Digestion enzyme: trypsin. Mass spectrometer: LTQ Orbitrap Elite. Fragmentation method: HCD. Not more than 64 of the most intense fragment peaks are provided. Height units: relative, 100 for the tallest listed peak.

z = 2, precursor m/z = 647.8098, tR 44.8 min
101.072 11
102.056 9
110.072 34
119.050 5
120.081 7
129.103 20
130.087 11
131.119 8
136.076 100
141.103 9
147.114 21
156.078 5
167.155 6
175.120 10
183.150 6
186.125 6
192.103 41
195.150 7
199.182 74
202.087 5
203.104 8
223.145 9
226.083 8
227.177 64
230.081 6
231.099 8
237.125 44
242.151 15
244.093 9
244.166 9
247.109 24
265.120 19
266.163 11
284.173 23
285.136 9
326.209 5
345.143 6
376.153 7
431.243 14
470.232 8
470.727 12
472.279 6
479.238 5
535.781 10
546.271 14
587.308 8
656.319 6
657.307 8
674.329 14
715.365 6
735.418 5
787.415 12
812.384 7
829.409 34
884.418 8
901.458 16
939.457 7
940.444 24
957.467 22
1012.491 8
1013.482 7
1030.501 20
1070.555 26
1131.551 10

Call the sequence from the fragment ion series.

Given a precursor m/z of 647.8098 and a charge of 2+, the neutral mass equals 1293.605 Da.

y series read C-terminus first; origin at water plus a proton (19.018):
y1 147.114: +128.096 = K
y2 284.173: +137.059 = H
y3 431.243: +147.070 = F
y4 546.271: +115.028 = D
y5 674.329: +128.058 = Q
y6 787.415: +113.086 = L/I
y7 901.458: +114.043 = N
y8 1030.501: +129.043 = E
y9 1131.551: +101.050 = T
From: last y ion; to: whole peptide (MH+); difference: 163.06 = Y

The peptide assignment is YTENLQDFHK, for which the calculated mass is 1293.599 Da. Note that the steps do not separate L from I.

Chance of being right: 99%
Fragment matches: immonium Y 136.08 | a2 237.13 | immonium H 110.07 | b2-18 247.11 | y2 284.17 | y1 147.11 | y1-18 129.10 | y8 1030.50 | b2 265.12 | y7 901.46 | internal LQ 242.15 | y3 431.24 | y5 674.33 | y4 546.27 | y6 787.42 | immonium Q 101.07 | y1-17 130.09 | y2-18 266.16 | y9 1131.55 | internal EN 244.09 | internal FH 285.14 | immonium E 102.06 | internal TE 231.10 | internal TE-28 203.10 | y8-18 1012.49 | y5-17 657.31 | internal EN-18 226.08 | y8-17 1013.48 | b3-18 376.15 | immonium F 120.08 | y5-18 656.32 | internal TEN 345.14